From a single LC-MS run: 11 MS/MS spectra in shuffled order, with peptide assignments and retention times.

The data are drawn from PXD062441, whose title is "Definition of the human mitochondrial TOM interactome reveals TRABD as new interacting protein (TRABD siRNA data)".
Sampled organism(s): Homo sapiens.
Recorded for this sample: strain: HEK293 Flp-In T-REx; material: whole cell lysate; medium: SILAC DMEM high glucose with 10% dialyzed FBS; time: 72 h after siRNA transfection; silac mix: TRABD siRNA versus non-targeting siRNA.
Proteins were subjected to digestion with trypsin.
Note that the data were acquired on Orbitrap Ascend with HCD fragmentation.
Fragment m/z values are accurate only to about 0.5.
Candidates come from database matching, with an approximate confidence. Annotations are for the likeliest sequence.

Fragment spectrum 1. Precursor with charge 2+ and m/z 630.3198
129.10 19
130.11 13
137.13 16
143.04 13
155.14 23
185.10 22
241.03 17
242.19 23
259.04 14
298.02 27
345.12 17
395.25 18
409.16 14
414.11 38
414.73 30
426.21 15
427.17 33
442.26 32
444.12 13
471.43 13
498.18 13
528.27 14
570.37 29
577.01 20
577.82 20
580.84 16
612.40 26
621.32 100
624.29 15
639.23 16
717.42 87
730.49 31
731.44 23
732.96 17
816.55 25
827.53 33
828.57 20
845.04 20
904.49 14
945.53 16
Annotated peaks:
y1-H2O: 137.13
y1: 155.14
y2: 242.19
b4-H2O: 426.21
b4-NH3: 427.17
y4: 442.26
b4: 444.12
y5: 570.37
p-H2O 2+: 621.32
y6: 717.42
y7: 816.55
y8: 945.53
Best hit: QGEEVFQSLSK[Label:13C(6)15N(2)]
Confidence: near certain
Other possibilities: none
RT: 39.4 min

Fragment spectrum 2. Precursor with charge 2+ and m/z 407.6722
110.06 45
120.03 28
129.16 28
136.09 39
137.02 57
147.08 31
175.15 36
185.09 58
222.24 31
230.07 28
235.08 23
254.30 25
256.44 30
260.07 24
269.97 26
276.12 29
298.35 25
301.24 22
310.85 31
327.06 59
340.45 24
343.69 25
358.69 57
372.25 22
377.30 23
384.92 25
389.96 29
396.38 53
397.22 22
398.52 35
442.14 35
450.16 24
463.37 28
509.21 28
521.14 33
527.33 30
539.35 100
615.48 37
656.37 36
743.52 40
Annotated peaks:
y1: 185.09
b2: 276.12
y3: 327.06
p-H2O 2+: 398.52
y4: 442.14
y5: 539.35
Best hit: C[Carbamidomethyl]DPDAAR[Label:13C(6)15N(4)]
Confidence: near certain
Other possibilities: none
RT: 10.6 min

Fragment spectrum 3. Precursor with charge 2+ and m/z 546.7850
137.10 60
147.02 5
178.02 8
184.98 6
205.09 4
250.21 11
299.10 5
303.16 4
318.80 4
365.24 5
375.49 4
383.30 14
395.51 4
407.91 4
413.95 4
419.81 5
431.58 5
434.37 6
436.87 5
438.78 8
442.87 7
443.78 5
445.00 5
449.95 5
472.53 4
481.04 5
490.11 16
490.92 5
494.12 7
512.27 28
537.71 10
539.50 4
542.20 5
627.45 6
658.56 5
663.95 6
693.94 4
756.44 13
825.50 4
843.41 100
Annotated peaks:
b2: 250.21
y3-H2O: 365.24
y3: 383.30
y8 2+: 490.11
y4: 512.27
p-H2O 2+: 537.71
y5: 627.45
y6: 756.44
y7: 843.41
Best hit: LK[Label:13C(6)15N(2)]SEDEPTR[Label:13C(6)15N(4)]
Confidence: near certain
Other possibilities: none
RT: 12.6 min

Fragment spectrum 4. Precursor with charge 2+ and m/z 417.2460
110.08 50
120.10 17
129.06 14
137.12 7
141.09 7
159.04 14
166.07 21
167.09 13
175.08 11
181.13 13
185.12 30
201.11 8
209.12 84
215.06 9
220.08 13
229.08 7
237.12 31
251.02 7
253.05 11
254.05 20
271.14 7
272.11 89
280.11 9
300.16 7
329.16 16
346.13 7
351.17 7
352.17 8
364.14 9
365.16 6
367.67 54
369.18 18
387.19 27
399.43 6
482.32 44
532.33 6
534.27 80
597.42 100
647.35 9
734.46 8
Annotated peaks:
immonium H: 110.08
y1: 185.12
a2: 209.12
b2-NH3: 220.08
b2: 237.12
y2-H2O: 280.11
y3-H2O: 351.17
y6 2+: 367.67
y3: 369.18
y4: 482.32
y5: 597.42
y6: 734.46
Best hit: VHDLALR[Label:13C(6)15N(4)]
Confidence: near certain
Other possibilities: none
RT: 22.5 min

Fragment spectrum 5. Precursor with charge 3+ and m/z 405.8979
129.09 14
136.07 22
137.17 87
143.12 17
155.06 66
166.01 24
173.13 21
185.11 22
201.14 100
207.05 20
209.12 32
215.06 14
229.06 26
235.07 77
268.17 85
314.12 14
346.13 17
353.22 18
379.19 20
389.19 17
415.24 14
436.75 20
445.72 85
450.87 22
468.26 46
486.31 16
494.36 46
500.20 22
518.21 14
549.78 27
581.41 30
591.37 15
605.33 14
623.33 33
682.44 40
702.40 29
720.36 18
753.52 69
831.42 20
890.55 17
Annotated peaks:
y1-H2O: 137.17
y1: 155.06
a2: 201.14
b2: 229.06
y2: 268.17
y3-H2O: 379.19
y8-H2O 2+: 436.75
y8 2+: 445.72
y4: 468.26
y9 2+: 494.36
y10-H2O 2+: 549.78
y5: 581.41
y6: 682.44
y7: 753.52
y8: 890.55
Best hit: VEPHATIAEIK[Label:13C(6)15N(2)]
Confidence: near certain
Other possibilities: none
RT: 31.7 min

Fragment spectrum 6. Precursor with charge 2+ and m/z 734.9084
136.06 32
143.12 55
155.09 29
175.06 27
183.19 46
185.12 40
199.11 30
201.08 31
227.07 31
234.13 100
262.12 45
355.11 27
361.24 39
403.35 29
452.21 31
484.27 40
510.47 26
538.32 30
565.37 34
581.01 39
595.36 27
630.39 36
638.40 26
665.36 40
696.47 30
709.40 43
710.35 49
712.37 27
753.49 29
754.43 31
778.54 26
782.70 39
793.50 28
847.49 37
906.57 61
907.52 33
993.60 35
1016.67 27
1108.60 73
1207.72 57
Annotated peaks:
y1: 155.09
a2: 234.13
b2: 262.12
b3: 361.24
y4: 484.27
y11-H2O 2+: 595.36
y6: 696.47
y8: 906.57
y8 M+1: 907.52
y9: 993.60
y10: 1108.60
y11: 1207.72
Best hit: NFVDSPIIVDITK[Label:13C(6)15N(2)]
Confidence: near certain
Other possibilities: none
RT: 64.7 min

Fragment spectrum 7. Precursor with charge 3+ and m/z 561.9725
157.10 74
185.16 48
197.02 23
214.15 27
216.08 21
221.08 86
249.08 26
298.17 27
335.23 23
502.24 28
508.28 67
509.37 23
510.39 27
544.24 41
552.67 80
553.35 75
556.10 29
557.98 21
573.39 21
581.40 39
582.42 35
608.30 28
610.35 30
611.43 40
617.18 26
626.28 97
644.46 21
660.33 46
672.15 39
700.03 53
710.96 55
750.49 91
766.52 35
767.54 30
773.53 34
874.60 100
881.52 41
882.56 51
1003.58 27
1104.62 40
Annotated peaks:
a2: 157.10
y1 or b2: 185.16
y2: 298.17
y8 3+: 335.23
y8 2+: 502.24
y4: 508.28
y4 M+1: 509.37
y9 2+: 552.67
p-H2O 3+: 556.10
y10 2+: 626.28
y5: 644.46
y11 2+: 700.03
y12 2+ or b13 2+: 750.49
y7: 874.60
y8: 1003.58
y9: 1104.62
Best hit: AITFFTEDDK[Label:13C(6)15N(2)]PLLR[Label:13C(6)15N(4)]
Confidence: near certain
Other possibilities: none
RT: 61.7 min

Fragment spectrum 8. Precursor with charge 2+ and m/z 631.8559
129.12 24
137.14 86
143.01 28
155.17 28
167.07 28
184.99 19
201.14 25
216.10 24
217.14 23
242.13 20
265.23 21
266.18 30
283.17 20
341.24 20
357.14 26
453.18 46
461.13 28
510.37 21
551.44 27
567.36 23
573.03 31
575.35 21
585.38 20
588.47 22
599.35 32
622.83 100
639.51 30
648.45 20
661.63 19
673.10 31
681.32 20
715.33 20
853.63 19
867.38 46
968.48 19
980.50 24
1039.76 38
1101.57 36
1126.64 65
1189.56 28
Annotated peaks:
y1-H2O: 137.14
y1: 155.17
y2-H2O: 265.23
y2-NH3: 266.18
y2: 283.17
y4: 453.18
p-H2O 2+: 622.83
y5: 639.51
y7: 853.63
b8: 867.38
y8: 968.48
b9: 980.50
y9: 1039.76
y10: 1126.64
Best hit: K[Label:13C(6)15N(2)]SADTLWGIQK[Label:13C(6)15N(2)]
Confidence: near certain
Other possibilities: none
RT: 37.7 min

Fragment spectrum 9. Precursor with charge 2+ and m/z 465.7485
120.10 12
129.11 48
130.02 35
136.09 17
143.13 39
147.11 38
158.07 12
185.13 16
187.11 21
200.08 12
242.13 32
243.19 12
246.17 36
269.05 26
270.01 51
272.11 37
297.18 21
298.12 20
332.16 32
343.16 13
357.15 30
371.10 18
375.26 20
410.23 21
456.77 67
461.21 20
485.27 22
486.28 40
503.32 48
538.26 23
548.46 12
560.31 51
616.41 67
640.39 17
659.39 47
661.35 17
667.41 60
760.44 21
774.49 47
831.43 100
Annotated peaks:
immonium F: 120.10
a2: 129.11
y1: 185.13
b3: 272.11
y2: 332.16
a4: 343.16
b4: 371.10
p-H2O 2+: 456.77
y3: 461.21
y4: 560.31
y5: 659.39
y6: 774.49
y7: 831.43
Best hit: VGDVVEFR[Label:13C(6)15N(4)]
Confidence: near certain
Other possibilities: none
RT: 35.1 min

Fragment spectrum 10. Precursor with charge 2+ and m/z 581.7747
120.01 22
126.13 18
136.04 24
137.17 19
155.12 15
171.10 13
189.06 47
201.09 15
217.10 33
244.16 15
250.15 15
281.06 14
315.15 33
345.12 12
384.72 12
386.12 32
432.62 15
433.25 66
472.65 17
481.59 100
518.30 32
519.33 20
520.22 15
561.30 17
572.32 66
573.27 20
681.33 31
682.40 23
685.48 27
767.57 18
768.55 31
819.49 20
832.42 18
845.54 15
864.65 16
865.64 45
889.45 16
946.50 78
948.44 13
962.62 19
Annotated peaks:
immonium F: 120.01
y1: 155.12
a2: 189.06
b2: 217.10
y2: 315.15
y3: 386.12
y4: 572.32
y5: 685.48
y6: 832.42
y7: 889.45
y8: 946.50
Best hit: SEGGFIWAC[Carbamidomethyl]K[Label:13C(6)15N(2)]
Confidence: near certain
Other possibilities: none
RT: 45.9 min

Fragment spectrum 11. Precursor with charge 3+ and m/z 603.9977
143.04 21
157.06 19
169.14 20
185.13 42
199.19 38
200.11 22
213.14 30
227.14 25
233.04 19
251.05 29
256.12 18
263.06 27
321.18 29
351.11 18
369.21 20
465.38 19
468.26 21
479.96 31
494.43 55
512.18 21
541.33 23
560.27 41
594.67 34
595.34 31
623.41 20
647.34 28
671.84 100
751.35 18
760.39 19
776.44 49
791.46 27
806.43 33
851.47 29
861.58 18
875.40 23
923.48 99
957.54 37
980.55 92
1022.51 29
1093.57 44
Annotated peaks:
y1: 185.13
b2: 213.14
y2: 321.18
b4: 369.21
b5: 468.26
y11 2+: 594.67
y12 2+: 623.41
y13 2+: 671.84
y7: 806.43
b10: 875.40
Best hit: LVGVVPGPVGEPADSDK[Label:13C(6)15N(2)]R[Label:13C(6)15N(4)]
Confidence: near certain
Other possibilities: none
RT: 43.3 min